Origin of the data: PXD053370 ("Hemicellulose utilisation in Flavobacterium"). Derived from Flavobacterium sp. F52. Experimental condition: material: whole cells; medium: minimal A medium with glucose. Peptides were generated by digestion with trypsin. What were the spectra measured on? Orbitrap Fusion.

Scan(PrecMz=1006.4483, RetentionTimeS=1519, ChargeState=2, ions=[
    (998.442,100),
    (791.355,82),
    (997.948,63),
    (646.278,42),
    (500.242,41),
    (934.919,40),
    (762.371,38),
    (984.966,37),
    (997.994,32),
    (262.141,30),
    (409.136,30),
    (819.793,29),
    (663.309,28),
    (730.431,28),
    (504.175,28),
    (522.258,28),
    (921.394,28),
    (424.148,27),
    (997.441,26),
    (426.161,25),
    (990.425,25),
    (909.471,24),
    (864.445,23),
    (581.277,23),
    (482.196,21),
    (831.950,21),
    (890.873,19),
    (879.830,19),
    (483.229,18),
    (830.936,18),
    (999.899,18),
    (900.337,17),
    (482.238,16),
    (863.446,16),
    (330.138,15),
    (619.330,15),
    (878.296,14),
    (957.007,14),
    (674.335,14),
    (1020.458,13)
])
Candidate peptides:
- AVNTNYVDETNPGDLM(ox)DK (prob. 90%)
Modifications: oxidation on M16
Bond coverage: 7 of 17
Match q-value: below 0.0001
Precursor neutral mass: 2010.882 Da
Residues the ladder does not order: A1-V2, N3-N5, D8-N11, P12-D14, L15-M16, D17-K18
What each peak is: 998.44 (prec-NH3^2+ M+1) | 791.36 (y7) | 997.95 (prec-NH3^2+) | 646.28 (b6-NH3) | 500.24 (b5) | 762.37 (b7) | 262.14 (y2) | 663.31 (b6) | 522.26 (y4) | 921.39 (y16^2+) | 997.44 (prec-H2O^2+) | 483.23 (b5-NH3) | 482.24 (b5-H2O) | 330.14 (internal NTN)